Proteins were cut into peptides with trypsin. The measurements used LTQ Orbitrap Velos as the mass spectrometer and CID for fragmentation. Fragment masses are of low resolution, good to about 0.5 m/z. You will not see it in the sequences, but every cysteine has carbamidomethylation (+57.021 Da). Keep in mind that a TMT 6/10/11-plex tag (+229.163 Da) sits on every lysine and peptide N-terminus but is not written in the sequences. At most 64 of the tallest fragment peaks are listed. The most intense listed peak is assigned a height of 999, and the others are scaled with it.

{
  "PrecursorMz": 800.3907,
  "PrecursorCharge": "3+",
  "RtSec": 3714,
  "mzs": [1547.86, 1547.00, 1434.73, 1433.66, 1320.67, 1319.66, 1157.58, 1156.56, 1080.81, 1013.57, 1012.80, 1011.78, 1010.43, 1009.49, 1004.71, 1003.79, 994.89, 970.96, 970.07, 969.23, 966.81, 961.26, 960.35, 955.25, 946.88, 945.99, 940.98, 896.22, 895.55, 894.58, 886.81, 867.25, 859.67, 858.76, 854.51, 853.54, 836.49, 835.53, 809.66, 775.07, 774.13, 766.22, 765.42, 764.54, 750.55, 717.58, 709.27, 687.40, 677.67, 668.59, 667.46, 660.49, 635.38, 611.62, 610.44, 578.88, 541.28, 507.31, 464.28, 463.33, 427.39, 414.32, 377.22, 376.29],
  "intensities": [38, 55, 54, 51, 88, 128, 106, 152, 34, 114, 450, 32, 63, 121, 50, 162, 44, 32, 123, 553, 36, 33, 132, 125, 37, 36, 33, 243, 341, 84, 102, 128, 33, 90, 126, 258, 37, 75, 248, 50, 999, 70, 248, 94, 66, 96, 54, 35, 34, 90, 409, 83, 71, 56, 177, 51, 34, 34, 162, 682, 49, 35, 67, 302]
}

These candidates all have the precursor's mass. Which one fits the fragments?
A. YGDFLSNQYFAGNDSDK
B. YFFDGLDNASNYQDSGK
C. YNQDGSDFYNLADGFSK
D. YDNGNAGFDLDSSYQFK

The peptide is YNQDGSDFYNLADGFSK (C). Per candidate, the matched b and y ions number 4 for A, 6 for B, 20 for C and 3 for D.

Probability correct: 0.99
Peak identities:
  376.29 y1
  377.22 y1 13C
  427.39 y6++
  463.33 y2
  464.28 y2 13C
  507.31 b2
  578.88 b8++
  610.44 y3
  611.62 y3 13C
  635.38 b3
  660.49 b9++
  667.46 y4
  668.59 y4 13C
  717.58 b10++
  750.55 b4
  764.54 y5-H2O
  774.13 b11++
  809.66 b12++
  835.53 y6-H2O
  853.54 y6
  854.51 y6 13C
  867.25 b13++
  894.58 b6
  895.55 b14++
  946.88 y15++
  969.23 b15++
  1003.79 y16++ or b16-H2O++
  1009.49 b7
  1010.43 b7 13C
  1012.80 b16++
  1156.56 b8
  1157.58 b8 13C
  1319.66 b9
  1320.67 b9 13C
  1433.66 b10
  1434.73 b10 13C